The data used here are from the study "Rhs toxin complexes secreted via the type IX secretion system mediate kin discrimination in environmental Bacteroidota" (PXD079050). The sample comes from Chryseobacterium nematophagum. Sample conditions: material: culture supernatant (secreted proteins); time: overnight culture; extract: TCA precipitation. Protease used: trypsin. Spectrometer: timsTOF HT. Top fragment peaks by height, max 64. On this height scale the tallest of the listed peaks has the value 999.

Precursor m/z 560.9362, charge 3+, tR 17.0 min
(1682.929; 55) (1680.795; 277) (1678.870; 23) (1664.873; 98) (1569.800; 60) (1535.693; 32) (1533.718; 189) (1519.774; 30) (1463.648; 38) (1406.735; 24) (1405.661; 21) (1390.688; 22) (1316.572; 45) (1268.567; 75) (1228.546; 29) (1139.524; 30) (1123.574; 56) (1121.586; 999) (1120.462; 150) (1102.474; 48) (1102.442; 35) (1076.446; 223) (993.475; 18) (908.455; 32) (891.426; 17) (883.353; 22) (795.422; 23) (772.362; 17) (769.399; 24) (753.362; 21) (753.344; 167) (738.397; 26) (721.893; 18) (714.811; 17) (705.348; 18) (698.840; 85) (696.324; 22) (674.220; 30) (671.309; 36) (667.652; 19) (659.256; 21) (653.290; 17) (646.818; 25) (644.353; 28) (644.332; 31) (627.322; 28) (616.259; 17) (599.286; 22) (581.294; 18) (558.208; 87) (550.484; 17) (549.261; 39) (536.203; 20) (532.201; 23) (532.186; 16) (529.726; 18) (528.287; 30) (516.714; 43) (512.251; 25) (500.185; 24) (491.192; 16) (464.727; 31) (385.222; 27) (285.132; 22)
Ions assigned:
* 581.29 = y5
* 696.32 = y6 +D
* 753.34 = y7 +G
* 1139.52 = y10 +EEK
* 1268.57 = y11 +E
* 698.84 = y12(2+) +K
* 1533.72 = y13 +H
* 285.13 = b2 +FH
* 671.31 = b5 +KEE
* 464.73 = b7(2+) +EK
* 1316.57 = b11
* 1463.65 = b12 +F
* 1680.80 = p
Match: FHKEEEKGDESFAK
Certainty: secure
Lower-ranked matches: nothing close
Modified residues: none
Formula: C74H109N19O26
Precursor error: +4.5 ppm
Share of listed intensity explained: 27%
Bonds covered: 10 of 13
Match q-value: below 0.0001
Species: Chryseobacterium nematophagum
Measured neutral mass: 1679.787 Da
Order not shown by the fragments: E6-K7, E10-S11, A13-K14